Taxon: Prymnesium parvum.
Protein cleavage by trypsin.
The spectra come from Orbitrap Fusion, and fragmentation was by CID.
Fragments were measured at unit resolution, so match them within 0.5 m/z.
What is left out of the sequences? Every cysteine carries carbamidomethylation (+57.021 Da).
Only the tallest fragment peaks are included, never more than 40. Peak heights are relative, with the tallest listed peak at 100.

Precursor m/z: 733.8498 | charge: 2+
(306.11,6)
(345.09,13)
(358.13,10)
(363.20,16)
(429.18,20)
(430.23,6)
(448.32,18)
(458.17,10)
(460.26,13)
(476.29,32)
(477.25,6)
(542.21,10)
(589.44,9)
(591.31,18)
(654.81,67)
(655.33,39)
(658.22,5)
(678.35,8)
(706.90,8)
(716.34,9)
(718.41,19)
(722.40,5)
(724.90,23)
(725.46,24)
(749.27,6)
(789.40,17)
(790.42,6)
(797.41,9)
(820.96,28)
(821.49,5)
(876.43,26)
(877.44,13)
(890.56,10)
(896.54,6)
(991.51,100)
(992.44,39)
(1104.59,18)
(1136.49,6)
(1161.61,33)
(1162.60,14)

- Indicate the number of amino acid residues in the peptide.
  It contains 14 residues.

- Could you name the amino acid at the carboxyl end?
  Lysine, K.

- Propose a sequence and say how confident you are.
  SAFGIDSAEEELAK
Confidence: 0.99

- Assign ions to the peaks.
  306.11 -> b3+ | 345.09 -> b4-H2O+ | 363.20 -> b4+ | 448.32 -> a5+ | 458.17 -> b5-H2O+ | 460.26 -> y4+ | 476.29 -> b5+ | 477.25 -> b5+ M+1 | 589.44 -> y5+ | 591.31 -> b6+ | 654.81 -> y12++ | 678.35 -> b7+ | 718.41 -> y6+ | 724.90 -> precursor-H2O++ | 749.27 -> b8+ | 789.40 -> y7+ | 790.42 -> y7+ M+1 | 876.43 -> y8+ | 877.44 -> y8+ M+1 | 991.51 -> y9+ | 992.44 -> y9+ M+1 | 1104.59 -> y10+ | 1136.49 -> b11+ | 1161.61 -> y11+ | 1162.60 -> y11+ M+1

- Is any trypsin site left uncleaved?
  None.

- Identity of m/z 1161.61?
  The ion observed at m/z 1161.61 is y11+. It represents the last 11 residues (GIDSAEEELAK), charge 1+.

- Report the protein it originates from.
  Choline transporter-like protein (AB1Y20_005848, A0AB34J0L2), residues 701 to 714.

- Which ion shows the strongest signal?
  The ion y9+ gives the peak at m/z 991.51; it corresponds to the last 9 residues (DSAEEELAK), charge 1+.